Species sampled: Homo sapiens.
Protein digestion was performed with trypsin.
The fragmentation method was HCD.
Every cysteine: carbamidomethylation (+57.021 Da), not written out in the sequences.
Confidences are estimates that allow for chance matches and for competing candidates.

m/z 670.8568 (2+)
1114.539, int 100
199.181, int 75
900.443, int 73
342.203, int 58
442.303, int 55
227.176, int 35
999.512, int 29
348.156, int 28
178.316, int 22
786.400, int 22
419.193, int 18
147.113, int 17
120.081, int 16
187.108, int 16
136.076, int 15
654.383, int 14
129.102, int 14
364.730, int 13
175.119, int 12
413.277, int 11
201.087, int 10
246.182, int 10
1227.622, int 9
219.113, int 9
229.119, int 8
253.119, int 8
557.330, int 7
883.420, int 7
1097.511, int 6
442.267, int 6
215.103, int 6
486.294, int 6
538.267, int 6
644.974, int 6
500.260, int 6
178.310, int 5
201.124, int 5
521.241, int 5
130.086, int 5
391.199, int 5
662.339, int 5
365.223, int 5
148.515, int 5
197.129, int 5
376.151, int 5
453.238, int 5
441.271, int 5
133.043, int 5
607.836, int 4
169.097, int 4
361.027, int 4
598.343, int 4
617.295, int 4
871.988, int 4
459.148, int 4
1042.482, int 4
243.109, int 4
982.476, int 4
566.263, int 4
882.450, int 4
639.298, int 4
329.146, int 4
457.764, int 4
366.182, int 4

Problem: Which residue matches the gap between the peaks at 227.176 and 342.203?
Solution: Measured gap 115.027 versus residue mass 115.027: a match to aspartate (D).

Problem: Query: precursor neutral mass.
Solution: 1339.699 Da, found by subtracting 1.00728 from the m/z and multiplying the difference by 2.

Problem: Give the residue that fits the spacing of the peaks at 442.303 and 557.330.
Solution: Spacing 115.027 -> aspartate (D), residue mass 115.027.

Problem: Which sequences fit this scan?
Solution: {"LLDVNDNDPVVK": "secure, 99%"}

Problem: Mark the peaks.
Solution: 147.113 [y1+], 246.182 [y2+], 442.303 [y4+], 557.330 [y5+], 786.400 [y7+], 900.443 [y8+], 999.512 [y9+], 500.260 [y9++], 1114.539 [y10+], 1227.622 [y11+], 227.176 [b2+], 342.203 [b3+], 441.271 [b4+], 129.102 [y1-H2O+], 130.086 [y1-NH3+], 883.420 [y8-NH3+], 982.476 [y9-NH3+], 1097.511 [y10-NH3+], 199.181 [a2+], 413.277 [a4+], 662.339 [p-NH3++], 187.108 [DV-CO internal], 197.129 [PV internal], 201.124 [LD-CO internal], 215.103 [DV internal], 229.119 [LD internal], 329.146 [DVN internal], 459.148 [NDND internal]

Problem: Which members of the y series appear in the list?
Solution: y1, y2, y4, y5, y7, y8, y9, y10 and y11.

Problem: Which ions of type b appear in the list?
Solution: b2, b3 and b4.

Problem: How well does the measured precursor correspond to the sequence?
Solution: Against the calculated m/z of 670.8564, the error is +0.5 ppm.

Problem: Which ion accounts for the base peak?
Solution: m/z 1114.539 is due to y10+, that is, the last 10 residues (DVNDNDPVVK), charge 1+.